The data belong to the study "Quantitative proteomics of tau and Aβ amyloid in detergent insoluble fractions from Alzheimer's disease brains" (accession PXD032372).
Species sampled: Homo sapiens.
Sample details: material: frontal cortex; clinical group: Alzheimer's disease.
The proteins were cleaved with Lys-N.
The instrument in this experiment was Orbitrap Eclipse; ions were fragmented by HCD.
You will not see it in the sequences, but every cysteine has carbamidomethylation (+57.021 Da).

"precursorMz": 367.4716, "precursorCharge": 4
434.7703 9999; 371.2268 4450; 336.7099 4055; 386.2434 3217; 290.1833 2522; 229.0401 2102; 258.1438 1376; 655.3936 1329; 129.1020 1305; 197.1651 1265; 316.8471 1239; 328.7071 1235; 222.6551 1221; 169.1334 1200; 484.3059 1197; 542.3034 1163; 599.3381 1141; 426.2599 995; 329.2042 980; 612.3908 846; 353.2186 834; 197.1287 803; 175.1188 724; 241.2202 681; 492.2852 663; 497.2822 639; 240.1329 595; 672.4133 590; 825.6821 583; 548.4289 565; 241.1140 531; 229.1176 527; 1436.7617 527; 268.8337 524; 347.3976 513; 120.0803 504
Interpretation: KEIIDPVLDRIR (confidence 0.99)
Elemental formula: C65H115N19O19; Calculated mass: 1465.8617 Da; Error: -3.0 ppm; Protein match: Tubulin alpha-4A chain (TUBA4A, P68366); Stretches of unproven order: K1-E2, L8-D9, R10-I11
Peak identities: 175.1188 [y1+], 222.6551 [y3++], 672.4133 [y5+], 336.7099 [y5++], 386.2434 [y6++], 434.7703 [y7++], 290.1833 [y7+++], 492.2852 [y8++], 258.1438 [b2+], 371.2268 [b3+], 484.3059 [b4+], 599.3381 [b5+], 542.3034 [y4-NH3+], 426.2599 [y7-NH3++], 240.1329 [b2-H2O+], 353.2186 [b3-H2O+], 169.1334 [internal-PV-CO], 197.1287 [internal-PV], 229.1176 [internal-ID]